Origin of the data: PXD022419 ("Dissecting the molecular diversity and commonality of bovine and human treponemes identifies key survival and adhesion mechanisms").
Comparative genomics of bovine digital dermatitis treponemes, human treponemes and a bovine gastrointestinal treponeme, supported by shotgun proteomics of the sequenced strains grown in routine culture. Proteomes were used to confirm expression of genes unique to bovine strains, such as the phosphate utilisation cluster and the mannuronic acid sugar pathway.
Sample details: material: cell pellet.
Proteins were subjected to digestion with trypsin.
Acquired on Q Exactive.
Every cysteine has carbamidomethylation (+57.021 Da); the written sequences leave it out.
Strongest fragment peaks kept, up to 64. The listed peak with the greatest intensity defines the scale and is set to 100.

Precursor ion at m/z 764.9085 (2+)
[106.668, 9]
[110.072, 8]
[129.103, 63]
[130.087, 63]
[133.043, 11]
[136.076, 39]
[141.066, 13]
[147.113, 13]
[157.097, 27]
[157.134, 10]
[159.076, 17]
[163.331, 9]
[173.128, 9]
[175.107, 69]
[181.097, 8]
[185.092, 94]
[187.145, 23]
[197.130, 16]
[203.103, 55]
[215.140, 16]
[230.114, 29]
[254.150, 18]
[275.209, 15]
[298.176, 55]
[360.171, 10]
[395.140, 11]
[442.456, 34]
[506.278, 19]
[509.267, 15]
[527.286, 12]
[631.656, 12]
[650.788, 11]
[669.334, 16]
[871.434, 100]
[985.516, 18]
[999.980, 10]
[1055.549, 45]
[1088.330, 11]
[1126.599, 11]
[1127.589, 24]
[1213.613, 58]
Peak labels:
ion	m/z
y1 +K	147.113
y2 +K	275.209
y4 +CA	506.278
y5 +Y	669.334
y7 +TT	871.434
y9 +AI	1055.549
y10 +A	1126.599
y11 +S	1213.613
b2 +TT	203.103
y1-H2O	129.103
y1-NH3	130.087
b2-H2O	185.092
b3-H2O	298.176
b6-H2O	527.286
a2	175.107
internal SA-H2O	141.066
internal SA	159.076
internal TL-CO	187.145
internal TL-H2O	197.130
internal TL	215.140
internal SAA	230.114
internal CAK	360.171
internal YCA	395.140
imm(C(cam))	133.043
imm(Y)	136.076
Top hit: TTLSAAITTYCAKK (99%)
Molecular formula: C66H113N17O22S
Share of listed intensity explained: 79%
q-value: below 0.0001